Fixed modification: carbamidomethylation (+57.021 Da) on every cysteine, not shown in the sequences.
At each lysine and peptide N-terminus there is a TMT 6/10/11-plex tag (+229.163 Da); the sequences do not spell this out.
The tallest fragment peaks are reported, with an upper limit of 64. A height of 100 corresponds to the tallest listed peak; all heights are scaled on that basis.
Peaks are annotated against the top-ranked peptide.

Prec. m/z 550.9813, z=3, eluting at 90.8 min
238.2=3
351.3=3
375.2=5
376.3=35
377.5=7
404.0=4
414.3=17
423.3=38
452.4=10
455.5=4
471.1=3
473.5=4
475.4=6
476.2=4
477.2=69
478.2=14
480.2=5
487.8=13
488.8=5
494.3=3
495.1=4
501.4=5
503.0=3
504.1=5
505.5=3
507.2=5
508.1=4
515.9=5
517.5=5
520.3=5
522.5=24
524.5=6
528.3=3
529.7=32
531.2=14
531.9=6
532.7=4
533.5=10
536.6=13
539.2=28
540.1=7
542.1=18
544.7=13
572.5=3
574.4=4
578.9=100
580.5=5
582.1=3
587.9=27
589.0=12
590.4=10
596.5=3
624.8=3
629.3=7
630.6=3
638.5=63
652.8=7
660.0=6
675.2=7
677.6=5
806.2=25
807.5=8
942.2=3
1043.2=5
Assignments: y1 376.3, y6-H2O(2+) 414.3, y6(2+) 423.3, b6(2+) 452.4, y2 477.2, y2 iso1 478.2, b7(2+) 487.8, b8-H2O(2+) 522.5, b8(2+) 531.2, b9-H2O(2+) 578.9, b9(2+) 587.9, y3 590.4, b10(2+) 638.5, y4 677.6, b5 806.2
Candidate: VCSVMPASITK
Reliability: 0.99
Modified residues: only the fixed ones
Theoretical neutral mass: 1649.9250 Da
Explained intensity: 59%
Protein: Proactivator polypeptide-like 1 (PSAPL1, Q6NUJ1)
Location: 324-334
Species: Homo sapiens
Neutral mass: 1649.922 Da
Order not fixed by the main ion series: V1-M5

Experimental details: The material is from Homo sapiens. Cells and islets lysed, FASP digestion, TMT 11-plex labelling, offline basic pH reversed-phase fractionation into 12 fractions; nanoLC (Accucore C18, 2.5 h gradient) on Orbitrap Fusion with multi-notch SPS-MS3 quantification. Proteins were subjected to digestion with trypsin. Fragmentation: CID; instrument: Orbitrap Fusion. Fragment masses are of low resolution, good to about 0.5 m/z.